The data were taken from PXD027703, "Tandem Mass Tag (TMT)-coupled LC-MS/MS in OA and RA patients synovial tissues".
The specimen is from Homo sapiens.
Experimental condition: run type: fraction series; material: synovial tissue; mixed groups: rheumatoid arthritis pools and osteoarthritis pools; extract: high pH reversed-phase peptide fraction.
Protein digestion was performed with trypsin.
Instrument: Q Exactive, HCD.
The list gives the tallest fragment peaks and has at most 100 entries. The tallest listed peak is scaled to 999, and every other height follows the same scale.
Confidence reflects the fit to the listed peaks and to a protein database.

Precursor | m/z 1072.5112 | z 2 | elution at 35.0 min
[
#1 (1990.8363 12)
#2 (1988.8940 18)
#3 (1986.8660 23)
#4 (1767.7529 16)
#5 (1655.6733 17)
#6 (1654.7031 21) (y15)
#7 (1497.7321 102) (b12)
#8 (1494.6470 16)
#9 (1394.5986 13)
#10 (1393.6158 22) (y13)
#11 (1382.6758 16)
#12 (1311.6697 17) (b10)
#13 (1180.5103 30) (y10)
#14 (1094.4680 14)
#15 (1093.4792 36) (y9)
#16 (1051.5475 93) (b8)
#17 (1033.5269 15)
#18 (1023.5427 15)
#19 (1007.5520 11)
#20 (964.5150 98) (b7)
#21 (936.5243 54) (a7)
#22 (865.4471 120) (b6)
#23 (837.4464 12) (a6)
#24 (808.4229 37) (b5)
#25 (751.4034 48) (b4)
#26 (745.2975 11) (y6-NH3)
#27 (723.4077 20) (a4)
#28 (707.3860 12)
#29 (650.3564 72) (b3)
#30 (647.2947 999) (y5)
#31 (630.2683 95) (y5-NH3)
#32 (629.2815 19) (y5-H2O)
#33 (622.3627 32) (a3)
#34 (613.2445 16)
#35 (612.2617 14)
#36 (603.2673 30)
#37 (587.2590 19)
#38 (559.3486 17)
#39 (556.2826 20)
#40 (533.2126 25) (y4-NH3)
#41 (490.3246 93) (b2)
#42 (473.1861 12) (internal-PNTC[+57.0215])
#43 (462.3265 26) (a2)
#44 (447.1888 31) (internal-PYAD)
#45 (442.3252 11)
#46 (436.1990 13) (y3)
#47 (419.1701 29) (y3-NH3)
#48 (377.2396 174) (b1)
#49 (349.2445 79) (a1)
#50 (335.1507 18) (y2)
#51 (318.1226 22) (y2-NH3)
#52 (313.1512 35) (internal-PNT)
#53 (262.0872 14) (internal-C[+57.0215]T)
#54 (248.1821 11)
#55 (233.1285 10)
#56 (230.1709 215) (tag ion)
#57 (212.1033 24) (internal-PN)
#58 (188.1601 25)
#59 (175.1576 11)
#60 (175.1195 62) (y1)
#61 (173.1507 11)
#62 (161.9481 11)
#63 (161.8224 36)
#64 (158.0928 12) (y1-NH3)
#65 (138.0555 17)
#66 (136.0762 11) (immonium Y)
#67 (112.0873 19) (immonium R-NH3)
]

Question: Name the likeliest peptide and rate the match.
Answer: [+229.1629]-FLC[+57.0215]TGGVSPYADPNTC[+57.0215]R, probability 0.99